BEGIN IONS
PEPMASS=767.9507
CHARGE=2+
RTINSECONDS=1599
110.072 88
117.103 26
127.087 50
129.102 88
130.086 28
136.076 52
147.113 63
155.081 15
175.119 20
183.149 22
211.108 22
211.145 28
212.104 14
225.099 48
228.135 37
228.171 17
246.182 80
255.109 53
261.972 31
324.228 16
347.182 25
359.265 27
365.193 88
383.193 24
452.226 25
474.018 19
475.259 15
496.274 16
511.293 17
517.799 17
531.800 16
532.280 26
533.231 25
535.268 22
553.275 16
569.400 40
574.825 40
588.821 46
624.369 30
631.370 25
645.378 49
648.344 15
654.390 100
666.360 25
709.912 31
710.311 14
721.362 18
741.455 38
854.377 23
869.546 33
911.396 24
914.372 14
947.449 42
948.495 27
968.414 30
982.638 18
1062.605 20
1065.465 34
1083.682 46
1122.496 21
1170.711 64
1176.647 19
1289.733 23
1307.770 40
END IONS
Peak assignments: y(1) (147.113); y(2) (246.182); y(3) (359.265); y(5) (569.400); y(6) (741.455); y(7) (869.546); y(8) (982.638); y(9) (1083.682); y(10) (1170.711); y(11) (1307.770); y(11)++ (654.390); b(2) (228.135); b(3) (365.193); b(4) (452.226); b(5) (553.275); b(6) (666.360); b(9)++ (532.280); b(10) (1176.647); b(10)++ (588.821); b(11) (1289.733); y(1)-H2O (129.102); y(1)-NH3 (130.086); y(2)-H2O (228.171); y(11)-H2O++ (645.378); y(12)-NH3++ (709.912); b(2)-NH3 (211.108); b(3)-H2O (347.182); b(5)-H2O (535.268); b(6)-H2O (648.344); b(8)-H2O (948.495); PL-CO internal (183.149); PL internal (211.145); HS internal (225.099); PLI internal (324.228); D[Carbamidomethyl]PL internal (383.193); D[Carbamidomethyl]PLI internal (496.274); imm(H) (110.072)
Putative peptide: VQHSTLKD[Carbamidomethyl]PLIVK, 85% or something else, 15%
Mods: carbamidomethylation on D8
Chemical formula: C69H119N19O20
Theoretical neutral mass: 1533.8879 Da
Precursor error: -0.7 ppm
Share of listed intensity explained: 67%
Bond coverage: 11 of 12
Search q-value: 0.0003
Residues the ladder does not order: V1-Q2

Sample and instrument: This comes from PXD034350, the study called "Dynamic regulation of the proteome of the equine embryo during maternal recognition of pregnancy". The sample was prepared from Equus caballus. The digesting enzyme was trypsin. Instrument: Q Exactive HF, HCD.